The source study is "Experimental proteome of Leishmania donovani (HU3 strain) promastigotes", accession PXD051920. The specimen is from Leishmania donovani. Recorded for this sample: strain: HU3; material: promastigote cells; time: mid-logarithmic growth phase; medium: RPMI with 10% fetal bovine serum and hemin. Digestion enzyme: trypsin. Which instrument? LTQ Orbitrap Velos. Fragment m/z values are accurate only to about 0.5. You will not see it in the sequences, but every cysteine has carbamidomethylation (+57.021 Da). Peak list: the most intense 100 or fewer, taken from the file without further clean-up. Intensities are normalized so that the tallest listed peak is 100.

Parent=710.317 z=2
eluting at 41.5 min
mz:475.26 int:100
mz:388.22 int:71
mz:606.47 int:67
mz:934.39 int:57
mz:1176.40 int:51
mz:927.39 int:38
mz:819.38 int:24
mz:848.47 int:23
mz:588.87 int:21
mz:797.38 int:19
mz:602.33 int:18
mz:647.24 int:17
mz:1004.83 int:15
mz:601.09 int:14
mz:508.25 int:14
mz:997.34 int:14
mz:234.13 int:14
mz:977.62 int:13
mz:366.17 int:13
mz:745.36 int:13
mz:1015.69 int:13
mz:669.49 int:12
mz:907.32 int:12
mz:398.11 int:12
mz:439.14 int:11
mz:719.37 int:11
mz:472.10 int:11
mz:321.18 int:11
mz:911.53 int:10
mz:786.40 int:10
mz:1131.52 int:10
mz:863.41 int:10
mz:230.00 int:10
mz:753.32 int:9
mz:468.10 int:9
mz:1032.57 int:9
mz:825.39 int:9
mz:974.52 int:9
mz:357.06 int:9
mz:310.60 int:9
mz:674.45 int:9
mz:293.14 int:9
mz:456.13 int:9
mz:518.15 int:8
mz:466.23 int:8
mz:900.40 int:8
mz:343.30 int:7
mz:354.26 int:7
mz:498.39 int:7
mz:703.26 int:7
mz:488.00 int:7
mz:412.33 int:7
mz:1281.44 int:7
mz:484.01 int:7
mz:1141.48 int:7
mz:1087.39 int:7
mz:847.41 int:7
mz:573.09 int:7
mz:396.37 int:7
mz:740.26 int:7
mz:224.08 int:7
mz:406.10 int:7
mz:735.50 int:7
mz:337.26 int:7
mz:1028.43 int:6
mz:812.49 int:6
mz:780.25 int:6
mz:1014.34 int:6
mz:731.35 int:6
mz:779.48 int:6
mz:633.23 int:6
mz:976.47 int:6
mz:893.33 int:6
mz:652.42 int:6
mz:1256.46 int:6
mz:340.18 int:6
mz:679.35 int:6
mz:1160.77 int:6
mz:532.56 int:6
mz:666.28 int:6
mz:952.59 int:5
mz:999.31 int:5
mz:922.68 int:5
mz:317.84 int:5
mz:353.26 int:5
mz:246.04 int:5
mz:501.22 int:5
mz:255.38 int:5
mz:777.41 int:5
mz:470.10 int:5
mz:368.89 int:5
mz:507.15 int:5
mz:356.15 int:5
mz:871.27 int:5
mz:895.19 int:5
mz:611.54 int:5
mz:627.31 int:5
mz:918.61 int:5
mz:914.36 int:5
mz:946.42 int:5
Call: DQGNADNVMSPGSK
Certainty: confident
Modifications: none; Calculated monoisotopic mass: 1418.6096 Da; Intensity explained: 43%; Cleavages seen: 8 of 13
Fragment matches: 234.13 y2, 353.26 y7++, 388.22 y4, 398.11 b4-NH3, 468.10 b5-H2O, 475.26 y5, 588.87 y12++, 601.09 b6, 606.47 y6, 797.38 b8-NH3, 819.38 y8, 927.39 b9-H2O, 934.39 y9, 1014.34 b10-H2O, 1176.40 y12, 1256.46 b13-NH3